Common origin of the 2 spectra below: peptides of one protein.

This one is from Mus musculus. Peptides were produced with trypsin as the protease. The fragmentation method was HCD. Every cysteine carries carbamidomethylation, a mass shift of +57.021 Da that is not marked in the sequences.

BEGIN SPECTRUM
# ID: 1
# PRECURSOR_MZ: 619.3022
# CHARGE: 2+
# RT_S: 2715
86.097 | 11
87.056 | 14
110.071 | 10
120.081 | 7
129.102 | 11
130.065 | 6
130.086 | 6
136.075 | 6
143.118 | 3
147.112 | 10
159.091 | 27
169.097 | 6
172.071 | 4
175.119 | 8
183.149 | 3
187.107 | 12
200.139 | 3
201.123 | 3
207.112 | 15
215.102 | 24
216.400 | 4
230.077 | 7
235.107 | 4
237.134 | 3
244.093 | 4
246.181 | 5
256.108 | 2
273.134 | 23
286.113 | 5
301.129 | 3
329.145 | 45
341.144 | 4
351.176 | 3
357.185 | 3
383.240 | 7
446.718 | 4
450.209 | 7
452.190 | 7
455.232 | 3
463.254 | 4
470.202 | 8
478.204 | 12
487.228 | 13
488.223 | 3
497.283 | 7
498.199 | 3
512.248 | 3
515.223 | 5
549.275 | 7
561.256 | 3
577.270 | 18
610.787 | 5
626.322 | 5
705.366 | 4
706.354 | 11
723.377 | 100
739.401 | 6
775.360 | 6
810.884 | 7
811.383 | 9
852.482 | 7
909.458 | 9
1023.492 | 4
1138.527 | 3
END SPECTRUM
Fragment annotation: [(87.056, "Imm-N"), (110.071, "Imm-H"), (129.102, "y_1-H2O"), (130.086, "y_1-NH3"), (147.112, "y_1"), (159.091, "Imm-W"), (187.107, "a_2"), (215.102, "b_2"), (230.077, "DN internal"), (237.134, "HV internal"), (244.093, "EN internal"), (246.181, "y_2"), (273.134, "NW-CO internal"), (301.129, "NW internal"), (329.145, "b_3"), (341.144, "PEN internal"), (351.176, "NHV internal"), (383.240, "y_3"), (446.718, "y_7-NH3²⁺"), (455.232, "y_7²⁺"), (478.204, "PENH internal"), (487.228, "a_4"), (497.283, "y_4"), (498.199, "b_4-NH3"), (512.248, "y_8²⁺"), (515.223, "b_4"), (561.256, "y_9-NH3²⁺"), (577.270, "PENHV internal"), (610.787, "parent-NH3²⁺"), (626.322, "y_5"), (705.366, "y_6-H2O"), (706.354, "y_6-NH3"), (723.377, "y_6"), (909.458, "y_7"), (1023.492, "y_8"), (1138.527, "y_9")]
Suggested sequence: VDNWPENHVK
Estimated confidence: 99%

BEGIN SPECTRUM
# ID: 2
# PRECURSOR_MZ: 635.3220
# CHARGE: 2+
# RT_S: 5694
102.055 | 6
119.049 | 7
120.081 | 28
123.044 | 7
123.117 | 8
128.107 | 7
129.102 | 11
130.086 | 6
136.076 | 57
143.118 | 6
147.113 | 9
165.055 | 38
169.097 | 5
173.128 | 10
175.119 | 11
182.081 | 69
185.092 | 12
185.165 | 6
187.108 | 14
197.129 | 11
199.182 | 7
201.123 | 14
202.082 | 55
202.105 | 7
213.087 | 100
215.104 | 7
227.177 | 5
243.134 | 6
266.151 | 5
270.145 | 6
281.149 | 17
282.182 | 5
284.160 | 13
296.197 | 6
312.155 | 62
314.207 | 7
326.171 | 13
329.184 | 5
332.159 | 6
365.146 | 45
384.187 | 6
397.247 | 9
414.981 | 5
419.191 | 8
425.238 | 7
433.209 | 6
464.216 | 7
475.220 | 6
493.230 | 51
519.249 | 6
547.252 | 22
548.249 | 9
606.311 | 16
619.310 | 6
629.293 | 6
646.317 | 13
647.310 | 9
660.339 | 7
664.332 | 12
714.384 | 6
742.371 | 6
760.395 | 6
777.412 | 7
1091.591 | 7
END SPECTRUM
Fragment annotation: [(136.076, "Imm-Y"), (182.081, "y_1"), (202.082, "b_2"), (281.149, "y_2"), (296.197, "SLL-H2O internal"), (312.155, "PDV internal"), (314.207, "SLL internal"), (326.171, "LPD internal"), (365.146, "b_3"), (425.238, "LPDV internal"), (464.216, "b_4"), (475.220, "y_4-H2O"), (493.230, "y_4"), (606.311, "y_5"), (646.317, "b_6-H2O"), (647.310, "b_6-NH3"), (664.332, "b_6"), (760.395, "b_7-NH3"), (777.412, "b_7")]
Suggested sequence: SNYVSLLPDVY
Estimated confidence: 99%

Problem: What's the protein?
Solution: NAD-dependent malic enzyme, mitochondrial (Me2, Q99KE1).

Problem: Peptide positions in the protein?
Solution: VDNWPENHVK (147-156), SNYVSLLPDVY (560-570).

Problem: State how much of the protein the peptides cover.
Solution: Together they cover 21 out of 589 residues (4%).